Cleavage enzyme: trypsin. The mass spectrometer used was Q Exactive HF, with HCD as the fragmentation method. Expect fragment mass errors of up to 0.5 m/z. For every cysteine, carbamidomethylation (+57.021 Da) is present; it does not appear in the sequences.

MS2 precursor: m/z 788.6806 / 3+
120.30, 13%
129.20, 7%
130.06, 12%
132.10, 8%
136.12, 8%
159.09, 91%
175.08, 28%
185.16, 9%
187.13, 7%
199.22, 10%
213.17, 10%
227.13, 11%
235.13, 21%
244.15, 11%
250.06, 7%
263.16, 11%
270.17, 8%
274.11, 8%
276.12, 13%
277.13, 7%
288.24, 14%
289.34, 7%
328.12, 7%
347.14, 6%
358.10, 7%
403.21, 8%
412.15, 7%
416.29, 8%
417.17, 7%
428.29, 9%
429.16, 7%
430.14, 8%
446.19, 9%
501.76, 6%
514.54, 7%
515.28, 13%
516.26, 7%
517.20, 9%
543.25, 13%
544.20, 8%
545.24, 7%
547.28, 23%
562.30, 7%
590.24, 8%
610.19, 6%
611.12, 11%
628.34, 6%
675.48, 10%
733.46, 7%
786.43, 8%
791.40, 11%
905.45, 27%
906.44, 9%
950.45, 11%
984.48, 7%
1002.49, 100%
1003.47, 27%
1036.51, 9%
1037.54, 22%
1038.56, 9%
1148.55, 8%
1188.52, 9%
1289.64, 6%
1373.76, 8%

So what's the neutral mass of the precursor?
Take the m/z, subtract 1.00728, multiply what remains by 3, and you get 2363.020 Da.

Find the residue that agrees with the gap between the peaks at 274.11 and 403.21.
The gap amounts to 129.10; the matching residue is glutamate (E) at residue mass 129.04.

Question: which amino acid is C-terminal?
It is arginine (R).

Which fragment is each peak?
y9 1002.49
imm. W 159.09
y1 175.08
y9 13C 1003.47
y8 905.45
y5 547.28
y2 276.12
b5 517.20
y4 446.19
y8 13C 906.44
y4-H2O 428.29
y10 1188.52
b3 403.21
b2 274.11
y9-H2O 984.48
y6 733.46
y9 2+ 501.76
y11 1289.64

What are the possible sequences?
ICEGGWQDETWPDGWTAVTR 0.99

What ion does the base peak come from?
The m/z 1002.49 peak is y9, meaning the last 9 residues (PDGWTAVTR), charge 1+.